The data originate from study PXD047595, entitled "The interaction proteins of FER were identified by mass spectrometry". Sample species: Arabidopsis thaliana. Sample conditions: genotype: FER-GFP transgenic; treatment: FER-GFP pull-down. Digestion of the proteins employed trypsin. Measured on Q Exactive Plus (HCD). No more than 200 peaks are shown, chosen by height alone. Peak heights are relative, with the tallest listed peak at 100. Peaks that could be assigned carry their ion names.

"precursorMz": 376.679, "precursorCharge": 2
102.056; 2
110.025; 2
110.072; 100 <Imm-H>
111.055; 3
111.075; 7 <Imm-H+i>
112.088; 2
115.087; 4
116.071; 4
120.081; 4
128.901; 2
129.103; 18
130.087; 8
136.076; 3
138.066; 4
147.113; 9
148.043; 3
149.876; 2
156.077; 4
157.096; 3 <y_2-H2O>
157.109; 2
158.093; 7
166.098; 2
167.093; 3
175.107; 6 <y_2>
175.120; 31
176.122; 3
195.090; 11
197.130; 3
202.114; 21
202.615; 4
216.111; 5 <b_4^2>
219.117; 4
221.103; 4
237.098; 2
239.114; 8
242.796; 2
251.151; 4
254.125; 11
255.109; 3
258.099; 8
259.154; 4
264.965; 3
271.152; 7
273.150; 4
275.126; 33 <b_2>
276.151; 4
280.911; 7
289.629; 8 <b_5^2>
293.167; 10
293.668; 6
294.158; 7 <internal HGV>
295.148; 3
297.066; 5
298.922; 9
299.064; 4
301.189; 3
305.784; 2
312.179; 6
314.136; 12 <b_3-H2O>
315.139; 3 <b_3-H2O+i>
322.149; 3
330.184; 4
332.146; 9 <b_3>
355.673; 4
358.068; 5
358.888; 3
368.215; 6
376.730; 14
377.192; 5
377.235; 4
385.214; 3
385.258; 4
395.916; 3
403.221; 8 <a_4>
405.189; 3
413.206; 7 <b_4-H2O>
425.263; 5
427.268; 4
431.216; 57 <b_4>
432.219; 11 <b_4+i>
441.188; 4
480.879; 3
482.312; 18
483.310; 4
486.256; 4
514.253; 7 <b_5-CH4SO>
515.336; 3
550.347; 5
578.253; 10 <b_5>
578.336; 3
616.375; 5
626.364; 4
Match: HHGVM(+15.99)VG, highly likely, 85%
Calculated monoisotopic mass: 751.3435 Da
Intensity explained: 42%
Bonds covered: 4 of 6
Cleavage: one end was not made by the enzyme
Residues the ladder does not order: V6-G7